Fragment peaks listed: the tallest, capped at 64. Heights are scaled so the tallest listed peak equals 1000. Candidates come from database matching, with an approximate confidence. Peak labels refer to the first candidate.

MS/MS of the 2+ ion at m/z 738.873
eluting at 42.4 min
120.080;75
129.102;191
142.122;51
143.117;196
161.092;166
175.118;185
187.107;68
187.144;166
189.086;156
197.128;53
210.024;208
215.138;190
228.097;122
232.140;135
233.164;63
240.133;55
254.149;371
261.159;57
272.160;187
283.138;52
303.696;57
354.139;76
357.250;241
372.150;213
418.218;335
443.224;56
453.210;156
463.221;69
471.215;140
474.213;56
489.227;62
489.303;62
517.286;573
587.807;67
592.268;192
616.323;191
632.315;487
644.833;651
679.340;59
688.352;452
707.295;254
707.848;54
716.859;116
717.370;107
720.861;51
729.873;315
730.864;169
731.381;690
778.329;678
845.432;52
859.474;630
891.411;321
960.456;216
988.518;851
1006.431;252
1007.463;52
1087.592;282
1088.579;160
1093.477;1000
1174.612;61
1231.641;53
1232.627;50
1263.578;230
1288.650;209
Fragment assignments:
161.092 → a2+
175.118 → y1+
187.107 → internal SV
189.086 → b2+
228.097 → b3-H2O+
232.140 → y2+
372.150 → b5-H2O+
418.218 → y3+
471.215 → b6-H2O+
489.227 → b6+
517.286 → y4+
587.807 → y10++
616.323 → y11++
632.315 → y5+
644.833 → y12++
679.340 → y13-H2O++
688.352 → y13++
729.873 → precursor-H2O++
731.381 → y6+
845.432 → b9+
859.474 → y7+
960.456 → b10+
988.518 → y8+
1087.592 → y9+
1174.612 → y10+
1231.641 → y11+
1288.650 → y12+
Peptide call: TSGGSVEKVDVWGR (99%)
Modified residues: none | Formula: C63H101N19O22 | Cleavages seen: 13 of 13 | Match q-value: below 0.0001 | From protein: Small ribosomal subunit protein bS6 (rpsF, A0A9R0UG69) | Taxon: Amycolatopsis mediterranei | Measured neutral mass: 1475.731 Da | Residues the ladder does not order: none

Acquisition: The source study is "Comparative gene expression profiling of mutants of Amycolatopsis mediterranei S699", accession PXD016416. The sample was prepared from Amycolatopsis mediterranei S699. Conditions of this sample: material: cells. The protein sample was treated with trypsin for digestion. Acquisition instrument: Q Exactive.